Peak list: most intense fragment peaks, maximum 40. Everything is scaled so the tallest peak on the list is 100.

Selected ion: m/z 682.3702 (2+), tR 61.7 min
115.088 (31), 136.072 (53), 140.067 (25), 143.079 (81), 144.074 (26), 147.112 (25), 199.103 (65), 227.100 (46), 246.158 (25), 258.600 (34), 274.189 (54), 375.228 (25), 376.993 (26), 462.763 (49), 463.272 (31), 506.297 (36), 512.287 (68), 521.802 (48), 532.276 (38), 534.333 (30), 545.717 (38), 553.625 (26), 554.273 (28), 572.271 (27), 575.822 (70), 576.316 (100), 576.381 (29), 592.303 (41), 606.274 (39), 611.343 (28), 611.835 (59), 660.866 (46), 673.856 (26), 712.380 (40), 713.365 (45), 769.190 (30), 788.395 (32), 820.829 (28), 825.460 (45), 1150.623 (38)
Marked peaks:
| m/z | ion |
|---|---|
| 274.189 | y2 +VR |
| 512.287 | y4 +HT |
| 712.380 | y6 +AE |
| 825.460 | y7 +I |
| 462.763 | y8^2+ +V |
| 1150.623 | y10 +PE |
| 575.822 | y10^2+ |
| 611.343 | y11^2+ +A |
| 143.079 | b1 +(carb)-V |
| 115.088 | a1 |
| 673.856 | p-NH3^2+ |
Putative peptide: (carb)-VAPEVIAEHTVR, probability 85%
Modifications: carbamylation on the N-terminus
Molecular formula: C59H98N18O19
Monoisotopic mass: 1362.7256 Da
Precursor mass error: +0.2 ppm
Backbone bonds with an ion: 7 of 11
From protein: Fructose-bisphosphate aldolase (L484_013807, W9R450)

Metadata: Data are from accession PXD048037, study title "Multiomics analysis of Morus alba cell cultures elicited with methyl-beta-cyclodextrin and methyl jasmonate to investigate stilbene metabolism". Sample origin: Morus alba. Conditions of this sample: material: suspension culture cells; extract: total protein, phenol extraction, tryptic digest. Cleavage enzyme: trypsin. MS2 spectra: CID, acquired on 6550 iFunnel Q-TOF LC/MS.